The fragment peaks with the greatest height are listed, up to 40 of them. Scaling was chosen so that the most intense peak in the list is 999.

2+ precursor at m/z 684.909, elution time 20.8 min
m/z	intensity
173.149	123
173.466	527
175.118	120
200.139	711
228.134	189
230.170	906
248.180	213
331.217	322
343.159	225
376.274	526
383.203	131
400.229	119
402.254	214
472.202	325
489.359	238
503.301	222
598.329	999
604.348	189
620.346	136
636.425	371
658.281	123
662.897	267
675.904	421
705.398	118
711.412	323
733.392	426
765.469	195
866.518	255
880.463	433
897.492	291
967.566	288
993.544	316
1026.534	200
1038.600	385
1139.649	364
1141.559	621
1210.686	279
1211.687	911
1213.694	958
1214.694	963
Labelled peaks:
376.27 → y1
489.36 → y2
636.43 → y3
765.47 → y4
866.52 → y5
967.57 → y6
1038.60 → y7
331.22 → b1
402.25 → b2
503.30 → b3
604.35 → b4
733.39 → b5
880.46 → b6
993.54 → b7
705.40 → a5
675.90 → precursor-H2O²⁺
230.17 → whole tag
Top candidate: [+229.1629]-TATTEFLK[+229.1629]
Estimated confidence: very high
Molecular formula: C57[13C]8H107N11[15N]2O18; Explained intensity: 39%; Bond coverage: 7 of 7; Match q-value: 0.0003; Measured neutral mass: 1367.803 Da; Order not shown by the fragments: none

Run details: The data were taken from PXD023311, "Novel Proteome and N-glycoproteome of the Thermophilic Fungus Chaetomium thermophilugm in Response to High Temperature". The sample was taken from Thermochaetoides thermophila. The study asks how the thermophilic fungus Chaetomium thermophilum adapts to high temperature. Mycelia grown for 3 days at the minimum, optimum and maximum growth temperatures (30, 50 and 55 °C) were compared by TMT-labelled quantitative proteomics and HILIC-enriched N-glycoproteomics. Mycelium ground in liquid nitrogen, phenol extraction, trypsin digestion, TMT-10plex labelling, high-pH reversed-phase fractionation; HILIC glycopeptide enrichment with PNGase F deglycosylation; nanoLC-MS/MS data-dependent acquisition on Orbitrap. The sample: strain: CGMCC 3.17990; material: mycelium; medium: CCM medium; time: 3 days growth; temperature: 30, 50 and 55 °C mixed in one TMT set; fraction: 7. Enzyme used for proteolysis: trypsin. Mass spectrometer Q Exactive Plus, fragmentation HCD.